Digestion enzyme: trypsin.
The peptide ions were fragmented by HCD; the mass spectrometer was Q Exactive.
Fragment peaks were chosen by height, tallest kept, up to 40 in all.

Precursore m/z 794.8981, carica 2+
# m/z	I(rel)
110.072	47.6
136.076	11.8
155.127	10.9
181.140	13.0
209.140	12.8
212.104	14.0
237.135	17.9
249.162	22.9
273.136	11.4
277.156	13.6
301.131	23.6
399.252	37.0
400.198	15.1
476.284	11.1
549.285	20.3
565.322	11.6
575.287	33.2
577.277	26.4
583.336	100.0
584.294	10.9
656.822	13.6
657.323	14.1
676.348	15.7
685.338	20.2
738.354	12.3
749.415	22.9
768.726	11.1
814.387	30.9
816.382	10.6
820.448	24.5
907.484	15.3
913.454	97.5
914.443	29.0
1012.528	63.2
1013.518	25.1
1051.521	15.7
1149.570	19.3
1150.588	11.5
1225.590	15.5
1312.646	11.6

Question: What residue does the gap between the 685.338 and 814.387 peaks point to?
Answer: That is a gap of 129.049, so it matches glutamate (E) (residue mass 129.043).

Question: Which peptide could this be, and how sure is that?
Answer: IYYHVVETGSMGAR[Label:13C(6)]
Posterior probability: 99%
Also possible: none in contention

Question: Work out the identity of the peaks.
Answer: {"imm. H": 110.072, "imm. Y": 136.076, "y1": 181.140, "int. HV-CO": 209.140, "int. HV": 237.135, "a2": 249.162, "int. YH-CO": 273.136, "b2": 277.156, "int. YH": 301.131, "int. YHV": 400.198, "a4": 549.285, "b10 2+": 575.287, "b4": 577.277, "y6": 584.294, "y12 2+": 656.822, "y12 2+ iso1": 657.323, "b5": 676.348, "y7": 685.338, "y13 2+": 738.354, "y8": 814.387, "y9": 913.454, "y10": 1012.528, "b10": 1149.570, "y12": 1312.646}